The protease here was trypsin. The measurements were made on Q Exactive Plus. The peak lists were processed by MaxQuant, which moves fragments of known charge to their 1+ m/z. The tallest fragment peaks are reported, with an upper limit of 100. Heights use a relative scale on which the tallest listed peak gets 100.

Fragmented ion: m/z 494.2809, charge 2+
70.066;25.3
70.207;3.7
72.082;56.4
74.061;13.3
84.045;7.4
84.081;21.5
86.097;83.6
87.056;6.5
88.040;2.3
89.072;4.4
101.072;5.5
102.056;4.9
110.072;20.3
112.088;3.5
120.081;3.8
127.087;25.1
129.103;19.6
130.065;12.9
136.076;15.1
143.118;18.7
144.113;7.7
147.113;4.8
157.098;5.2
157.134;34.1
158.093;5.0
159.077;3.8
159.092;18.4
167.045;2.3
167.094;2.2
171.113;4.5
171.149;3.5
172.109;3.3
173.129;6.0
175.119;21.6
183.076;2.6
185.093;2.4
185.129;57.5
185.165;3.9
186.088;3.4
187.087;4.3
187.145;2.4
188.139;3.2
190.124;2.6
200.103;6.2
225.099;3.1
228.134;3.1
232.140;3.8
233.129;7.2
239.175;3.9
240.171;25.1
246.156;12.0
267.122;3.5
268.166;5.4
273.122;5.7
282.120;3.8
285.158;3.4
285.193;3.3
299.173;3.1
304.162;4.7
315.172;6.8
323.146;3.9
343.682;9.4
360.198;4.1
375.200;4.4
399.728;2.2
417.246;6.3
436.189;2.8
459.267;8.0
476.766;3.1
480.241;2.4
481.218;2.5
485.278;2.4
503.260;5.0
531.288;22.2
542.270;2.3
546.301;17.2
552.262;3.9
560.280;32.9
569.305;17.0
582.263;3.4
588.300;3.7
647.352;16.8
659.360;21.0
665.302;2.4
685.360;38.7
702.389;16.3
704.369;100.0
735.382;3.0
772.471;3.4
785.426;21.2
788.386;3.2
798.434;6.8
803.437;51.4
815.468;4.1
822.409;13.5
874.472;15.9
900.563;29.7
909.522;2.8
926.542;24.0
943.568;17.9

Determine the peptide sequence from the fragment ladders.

The precursor appears at m/z 494.2809 with charge 2+; its neutral mass is 986.547 Da.

Take water plus a proton (19.018) as the start and read the y series from the C-terminus:
y1 175.119: +156.101 = R
y2 232.140: +57.021 = G
y3 360.198: +128.058 = Q
y4 459.267: +99.069 = V
y5 546.301: +87.034 = S
y6 647.352: +101.051 = T
y7 704.369: +57.017 = G
y8 803.437: +99.068 = V
y9 874.472: +71.035 = A
Final y -> MH+: 113.08 = L/I

Assigned peptide LAVGTSVQGR, theoretical mass 986.551 Da. The masses do not tell L from I, so that choice is not read from the ladders.

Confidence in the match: very high
Identified fragments: 175.119 is y1; 232.140 is y2; 360.198 is y3; 459.267 is y4; 546.301 is y5; 647.352 is y6; 704.369 is y7; 803.437 is y8; 874.472 is y9; 185.129 is b2; 158.093 is y1-NH3; 315.172 is y6-H2O²⁺; 343.682 is y7-H2O²⁺; 785.426 is y8-H2O; 157.134 is a2; 485.278 is p-H2O²⁺; 129.103 is int(VG-CO); 143.118 is int(AV-CO); 157.098 is int(VG); 159.077 is int(GT); 171.113 is int(AV); 186.088 is int(QG); 228.134 is int(VQ); 285.158 is int(VQG); 72.082 is imm. V; 74.061 is imm. T; 84.045 is imm. Q-NH3; 86.097 is imm. L/I; 101.072 is imm. Q; 112.088 is imm. R-NH3